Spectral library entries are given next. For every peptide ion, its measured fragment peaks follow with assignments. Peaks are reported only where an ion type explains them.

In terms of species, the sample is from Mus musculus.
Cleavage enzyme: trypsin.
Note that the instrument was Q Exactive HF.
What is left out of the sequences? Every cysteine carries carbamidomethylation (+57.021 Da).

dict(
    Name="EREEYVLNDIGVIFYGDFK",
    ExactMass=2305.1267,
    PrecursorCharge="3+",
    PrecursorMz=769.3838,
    peaks=[(171.113, 2, "int IG"), (185.164, 4, "int VL-CO"), (200.138, 2, "int LN-CO"), (201.123, 12, "int DI-CO"), (202.084, 3, "int ND-CO"), (213.160, 4, "int VL"), (221.091, 2, "int YG"), (228.134, 15, "int LN"), (229.119, 4, "int DI"), (230.078, 15, "int ND"), (233.165, 4, "int IF-CO"), (261.159, 5, "int IF"), (263.139, 3, "int YV"), (270.181, 12, "int IGV"), (276.170, 2, "y2-H2O"), (283.143, 4, "int FY-CO"), (294.181, 26, "y2"), (311.137, 4, "int FY"), (336.119, 11, "int YGD"), (343.162, 21, "int LND"), (409.207, 9, "y3"), (417.249, 4, "int GVIF"), (466.229, 22, "y4"), (483.184, 11, "int FYGD"), (544.237, 10, "b4"), (574.763, 3, "b9++"), (629.290, 36, "y5"), (707.300, 38, "b5"), (776.360, 51, "y6"), (778.374, 20, "a6"), (788.356, 4, "b6-H2O"), (806.367, 65, "b6"), (889.444, 55, "y7"), (919.454, 26, "b7"), (988.514, 11, "y8"), (1033.489, 5, "b8"), (1045.534, 76, "y9"), (1130.498, 5, "b9-H2O"), (1148.522, 100, "b9"), (1158.612, 9, "y10"), (1261.616, 3, "b10"), (1318.626, 30, "b11"), (1389.707, 10, "a12"), (1417.690, 9, "b12")]
)
How sure: 99%

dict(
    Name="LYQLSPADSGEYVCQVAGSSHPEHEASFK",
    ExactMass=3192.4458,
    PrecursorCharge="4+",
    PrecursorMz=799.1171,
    peaks=[(242.149, 10, "int QL"), (249.160, 38, "a2"), (274.103, 8, "int ADS"), (277.155, 22, "b2"), (284.124, 26, "int PAD"), (289.096, 45, "int CQ"), (292.129, 21, "int YQ"), (294.181, 15, "y2"), (311.170, 8, "int QLS-H2O"), (329.182, 8, "int QLS"), (371.158, 19, "int SPAD"), (381.213, 16, "y3"), (388.164, 32, "int VCQ"), (405.213, 55, "b3"), (452.250, 23, "y4"), (459.199, 7, "int CQVA"), (492.244, 8, "int YQLS"), (518.300, 13, "b4"), (541.256, 9, "y9++"), (557.218, 32, "int PADSGE"), (581.290, 11, "y5"), (587.318, 9, "b5-H2O"), (605.334, 21, "b5"), (656.798, 28, "y12++"), (692.316, 68, "y13++"), (718.353, 15, "y6"), (741.851, 42, "y14++"), (797.370, 29, "y15-NH3++"), (805.885, 14, "y15++"), (863.715, 8, "y24+++"), (864.051, 16, "y24+++ 13C"), (877.383, 16, "y16-NH3++"), (885.896, 67, "y16++"), (926.435, 12, "y8-H2O"), (935.428, 32, "y17++"), (944.447, 100, "y8"), (1016.960, 20, "y18++"), (1081.504, 22, "y9"), (1109.990, 9, "y20++"), (1153.509, 8, "y21++"), (1161.540, 27, "b11"), (1168.543, 12, "y10"), (1211.028, 9, "y22++"), (1255.560, 10, "y11"), (1312.593, 30, "y12"), (1324.611, 14, "b12"), (1383.632, 33, "y13"), (1482.698, 11, "y14")]
)
How sure: 99%

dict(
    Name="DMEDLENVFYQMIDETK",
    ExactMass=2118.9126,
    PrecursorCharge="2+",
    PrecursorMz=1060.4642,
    peaks=[(219.080, 19, "a2"), (247.074, 20, "b2"), (491.145, 18, "b4"), (492.227, 21, "y4"), (605.312, 22, "y5"), (736.360, 31, "y6"), (1027.475, 59, "y8"), (1174.537, 100, "y9"), (1387.650, 30, "y11")]
)
How sure: 99%